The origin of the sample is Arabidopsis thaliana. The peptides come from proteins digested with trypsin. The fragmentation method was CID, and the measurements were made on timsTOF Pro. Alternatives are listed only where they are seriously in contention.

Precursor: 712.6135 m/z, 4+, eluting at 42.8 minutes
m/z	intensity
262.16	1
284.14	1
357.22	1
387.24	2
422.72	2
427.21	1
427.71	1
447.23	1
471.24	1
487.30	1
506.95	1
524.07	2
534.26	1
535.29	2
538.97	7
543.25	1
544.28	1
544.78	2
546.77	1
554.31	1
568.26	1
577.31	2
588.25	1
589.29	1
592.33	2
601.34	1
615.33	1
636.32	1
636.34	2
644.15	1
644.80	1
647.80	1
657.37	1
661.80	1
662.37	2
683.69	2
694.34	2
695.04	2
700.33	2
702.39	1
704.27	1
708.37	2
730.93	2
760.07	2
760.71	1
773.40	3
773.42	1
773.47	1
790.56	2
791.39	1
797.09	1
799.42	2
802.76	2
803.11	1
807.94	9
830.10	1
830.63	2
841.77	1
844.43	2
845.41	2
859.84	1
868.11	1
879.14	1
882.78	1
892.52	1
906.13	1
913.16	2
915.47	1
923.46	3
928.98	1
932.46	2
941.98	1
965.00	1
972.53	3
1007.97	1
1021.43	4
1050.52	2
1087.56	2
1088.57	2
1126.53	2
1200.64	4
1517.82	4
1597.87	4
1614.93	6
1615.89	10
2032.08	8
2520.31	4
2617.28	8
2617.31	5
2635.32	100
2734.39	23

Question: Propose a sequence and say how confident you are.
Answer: LVDDQEVRYDPGFLIDKAHTATTSR
Match confidence: very strong

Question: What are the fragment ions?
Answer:
* 2635.32 = y23
* 2734.39 = y24
* 807.94 = y15++
* 2617.28 = y23-H2O
* 2032.08 = y18-NH3
* 538.97 = y15+++
* 2520.31 = y22
* 1597.87 = y15-NH3
* 1200.64 = y11
* 1517.82 = y14
* 972.53 = y9
* 773.40 = y7
* 422.72 = y8++
* 535.29 = y5
* 799.42 = y15-NH3++
* 700.33 = b6
* 636.34 = y6
* 694.34 = b12++
* 708.37 = parent-NH3++++
* 844.43 = y8
* 577.31 = y16+++
* 683.69 = y18+++
* 1088.57 = y10 isotope
* 1087.56 = y10
* 262.16 = y2
* 544.28 = y10++
* 657.37 = y12++